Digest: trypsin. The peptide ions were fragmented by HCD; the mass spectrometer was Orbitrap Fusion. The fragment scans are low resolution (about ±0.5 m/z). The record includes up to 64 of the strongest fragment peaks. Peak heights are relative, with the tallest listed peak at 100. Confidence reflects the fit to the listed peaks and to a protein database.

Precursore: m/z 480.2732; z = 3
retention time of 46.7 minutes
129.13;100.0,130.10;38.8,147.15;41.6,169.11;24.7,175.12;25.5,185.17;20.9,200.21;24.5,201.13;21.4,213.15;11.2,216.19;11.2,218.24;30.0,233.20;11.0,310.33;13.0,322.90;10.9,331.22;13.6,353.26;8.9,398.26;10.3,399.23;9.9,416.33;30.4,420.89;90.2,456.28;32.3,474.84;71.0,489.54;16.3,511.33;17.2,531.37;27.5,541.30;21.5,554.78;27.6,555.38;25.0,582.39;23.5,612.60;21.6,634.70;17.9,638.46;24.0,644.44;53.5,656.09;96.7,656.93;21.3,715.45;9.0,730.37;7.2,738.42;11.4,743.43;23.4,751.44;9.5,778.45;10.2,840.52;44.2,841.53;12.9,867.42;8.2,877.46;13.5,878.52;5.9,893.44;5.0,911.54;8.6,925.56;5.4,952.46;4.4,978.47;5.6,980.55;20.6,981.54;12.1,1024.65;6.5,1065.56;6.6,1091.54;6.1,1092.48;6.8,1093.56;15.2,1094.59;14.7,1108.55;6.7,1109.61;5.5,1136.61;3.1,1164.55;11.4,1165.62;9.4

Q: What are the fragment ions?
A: 147.15: y1, 218.24: y2, 612.60: y10(2+), 656.09: y11(2+), 216.19: b2, 129.13: y1-H2O, 200.21: y2-H2O, 715.45: b6-H2O, 978.47: b8-NH3, 331.22: y3 or b3, 554.78: b9(2+) or y9(2+)

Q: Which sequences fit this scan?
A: KSDVFRDFLLAK
Confidence: very high, 99%
Runners-up: none in contention